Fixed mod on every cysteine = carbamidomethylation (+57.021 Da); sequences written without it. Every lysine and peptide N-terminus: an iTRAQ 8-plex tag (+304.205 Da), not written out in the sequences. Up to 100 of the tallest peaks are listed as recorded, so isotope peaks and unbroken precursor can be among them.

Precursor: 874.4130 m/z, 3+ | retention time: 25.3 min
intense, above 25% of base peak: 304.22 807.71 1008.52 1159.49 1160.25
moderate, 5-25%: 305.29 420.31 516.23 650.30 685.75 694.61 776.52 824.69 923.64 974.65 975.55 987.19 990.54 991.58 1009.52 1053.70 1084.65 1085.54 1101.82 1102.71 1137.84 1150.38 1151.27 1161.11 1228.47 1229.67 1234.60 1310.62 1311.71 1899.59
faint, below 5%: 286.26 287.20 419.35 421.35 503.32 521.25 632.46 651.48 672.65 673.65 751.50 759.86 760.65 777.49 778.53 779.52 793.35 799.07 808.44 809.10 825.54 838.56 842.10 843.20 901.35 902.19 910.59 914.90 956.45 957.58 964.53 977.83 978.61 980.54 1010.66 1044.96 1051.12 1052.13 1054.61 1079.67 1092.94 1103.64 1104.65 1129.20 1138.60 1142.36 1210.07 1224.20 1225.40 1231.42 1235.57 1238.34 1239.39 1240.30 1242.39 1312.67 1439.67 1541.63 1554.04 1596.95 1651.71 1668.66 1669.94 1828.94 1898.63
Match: DTEQTEPEQREPTPYPDER
Conf.: 99%
Competing matches: none found
Formula: C103[13C]7H169N30[15N]O43; Precursor error: -0.9 ppm; Explained intensity: 50%; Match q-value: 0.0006; Precursor neutral mass: 2620.217 Da; Residues whose order the peaks leave open: Q4-E6, P7-E8, Q9-E11, P12-T13, P14-Y15
Identified fragments: y2-18 286.26, y2-17 287.20, y2 304.22, y3 419.35, b1 420.31, b1 13C 421.35, b2-18 503.32, y4 516.23, b2 521.25, b3-18 632.46, b3 650.30, b3 13C 651.48, y11(2+) 694.61, y6 776.52, y13(2+) 807.71, b13(2+) 923.64, y8-18 956.45, y8-18 13C 957.58, y8 974.65, y8 13C 975.55, a6 980.54, b6-18 990.54, b6 1008.52, b6 13C 1009.52, y17(2+) 1051.12, b15(2+) 1053.70, y18(2+) 1101.82, b17(2+) 1159.49, b18(2+) 1224.20, b8 1234.60, b8 13C 1235.57

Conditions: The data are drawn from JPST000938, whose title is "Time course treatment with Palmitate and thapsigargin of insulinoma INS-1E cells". Sample: Rattus rattus. Conditions of this sample: material: INS-1E insulinoma cells; strain: INS-1E. Protease for the digest: trypsin. Run on LTQ Orbitrap Velos, fragmented with CID. Fragment tolerance: 0.5 m/z.